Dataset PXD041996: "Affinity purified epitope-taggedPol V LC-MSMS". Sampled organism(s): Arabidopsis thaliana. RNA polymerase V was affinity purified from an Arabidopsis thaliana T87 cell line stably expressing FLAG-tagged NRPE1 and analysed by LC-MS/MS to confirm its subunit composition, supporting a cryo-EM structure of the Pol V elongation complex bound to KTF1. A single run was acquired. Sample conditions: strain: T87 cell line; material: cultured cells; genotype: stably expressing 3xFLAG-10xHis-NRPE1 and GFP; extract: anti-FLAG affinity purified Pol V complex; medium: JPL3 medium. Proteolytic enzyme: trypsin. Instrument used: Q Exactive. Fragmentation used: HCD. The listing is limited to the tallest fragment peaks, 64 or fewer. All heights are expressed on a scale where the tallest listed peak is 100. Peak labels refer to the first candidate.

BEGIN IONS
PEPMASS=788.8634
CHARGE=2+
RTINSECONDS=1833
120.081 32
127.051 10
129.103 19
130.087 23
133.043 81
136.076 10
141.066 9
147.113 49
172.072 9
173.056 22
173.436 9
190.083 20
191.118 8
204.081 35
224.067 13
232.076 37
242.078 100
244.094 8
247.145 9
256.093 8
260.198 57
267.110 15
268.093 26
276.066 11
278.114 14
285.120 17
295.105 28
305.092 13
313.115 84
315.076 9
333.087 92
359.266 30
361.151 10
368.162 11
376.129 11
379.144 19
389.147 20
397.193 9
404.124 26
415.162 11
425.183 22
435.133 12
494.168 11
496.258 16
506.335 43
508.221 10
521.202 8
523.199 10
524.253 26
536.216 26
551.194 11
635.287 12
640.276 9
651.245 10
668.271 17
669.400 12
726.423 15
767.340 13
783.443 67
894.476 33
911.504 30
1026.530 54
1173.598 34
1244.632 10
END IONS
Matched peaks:
b3: 333.087
immonium C(cam): 133.043
y7: 783.443
y2: 260.198
y9: 1026.530
y1: 147.113
y4: 506.335
internal C[Carbamidomethyl]A: 232.076
internal C[Carbamidomethyl]A-CO: 204.081
y10: 1173.598
y8-NH3: 894.476
immonium F: 120.081
y8: 911.504
y3: 359.266
b4: 404.124
y1-NH3: 130.087
internal GGYF: 425.183
b2: 173.056
y1-H2O: 129.103
internal C[Carbamidomethyl]AF: 379.144
y6: 726.423
internal GGY: 278.114
a3: 305.092
y5: 669.400
a4: 376.129
b5: 551.194
internal GYF: 368.162
internal DC[Carbamidomethyl]AF: 494.168
internal DC[Carbamidomethyl]: 276.066
immonium Y: 136.076
a5: 523.199
y11: 1244.632
b3-H2O: 315.076
internal FV: 247.145
internal DQ: 244.094
Proposed sequence: GDC[Carbamidomethyl]AFDQGGYFVIK 0.99
Modified residues: carbamidomethylation on C3
Mass error: +6.0 ppm
Cleavages seen: 12 of 13
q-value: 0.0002
Order not shown by the fragments: G1-D2